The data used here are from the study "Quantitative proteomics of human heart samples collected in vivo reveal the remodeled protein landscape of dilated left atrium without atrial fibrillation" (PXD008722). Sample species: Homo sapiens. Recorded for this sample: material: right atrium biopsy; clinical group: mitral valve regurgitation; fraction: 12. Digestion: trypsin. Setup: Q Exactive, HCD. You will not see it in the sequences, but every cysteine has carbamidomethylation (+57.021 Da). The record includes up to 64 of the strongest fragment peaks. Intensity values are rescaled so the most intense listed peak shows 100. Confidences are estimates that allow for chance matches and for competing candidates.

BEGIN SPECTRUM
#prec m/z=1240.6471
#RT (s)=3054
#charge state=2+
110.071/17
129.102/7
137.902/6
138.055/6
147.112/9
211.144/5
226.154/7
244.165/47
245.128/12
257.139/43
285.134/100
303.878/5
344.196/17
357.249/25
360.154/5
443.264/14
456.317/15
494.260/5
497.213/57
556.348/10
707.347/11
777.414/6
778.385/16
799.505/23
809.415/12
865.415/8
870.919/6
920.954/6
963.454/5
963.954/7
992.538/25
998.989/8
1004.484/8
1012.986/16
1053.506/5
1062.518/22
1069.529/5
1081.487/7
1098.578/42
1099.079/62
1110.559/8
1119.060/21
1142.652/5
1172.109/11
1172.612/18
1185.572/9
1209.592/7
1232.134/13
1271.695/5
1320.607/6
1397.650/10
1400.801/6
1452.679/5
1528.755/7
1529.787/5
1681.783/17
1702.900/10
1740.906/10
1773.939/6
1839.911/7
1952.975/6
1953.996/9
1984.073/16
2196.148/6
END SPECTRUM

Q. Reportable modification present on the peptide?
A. No.

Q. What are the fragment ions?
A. 285.134 is b2, 1099.079 is y20(2+) M+1, 497.213 is b4, 244.165 is y2, 257.139 is a2, 1098.578 is y20(2+), 992.538 is y18(2+), 357.249 is y3, 799.505 is y7, 1062.518 is b19(2+), 1119.060 is b20(2+), 1172.612 is y21(2+) M+1, 1681.783 is b15, 344.196 is PFV internal, 110.071 is Imm-H, 1012.986 is b18(2+), 778.385 is b7, 1984.073 is y18, 456.317 is y4, 443.264 is PFVV internal, 1232.134 is precursor-NH3(2+), 245.128 is FP internal, 707.347 is b6, 1172.109 is y21(2+), 556.348 is PFVVL internal, 1702.900 is y15, 147.112 is y1, 865.415 is b8, 1110.559 is b20-NH3(2+), 129.102 is y1-H2O, 1081.487 is b10, 226.154 is y2-H2O, 1209.592 is b11, 963.954 is b17(2+) M+1, 2196.148 is y20, 1320.607 is b12-H2O, 1773.939 is y16, 494.260 is PDPLA internal, 360.154 is FPD internal, 1053.506 is b19-H2O(2+), 1142.652 is y10, 963.454 is b17(2+), 1452.679 is b13, 211.144 is PL internal, 1271.695 is y11

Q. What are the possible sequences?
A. HFPDPLASSEKENTQPFVVLPK
Assignment confidence: near certain
Alternatives: nothing close

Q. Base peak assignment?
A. At m/z 285.134: b2, corresponding to the first 2 residues (HF), charge 1+.

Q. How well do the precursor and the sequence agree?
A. Calc. m/z 1240.6446, error +2.0 ppm.

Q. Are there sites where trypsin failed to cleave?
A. 1, namely after K11.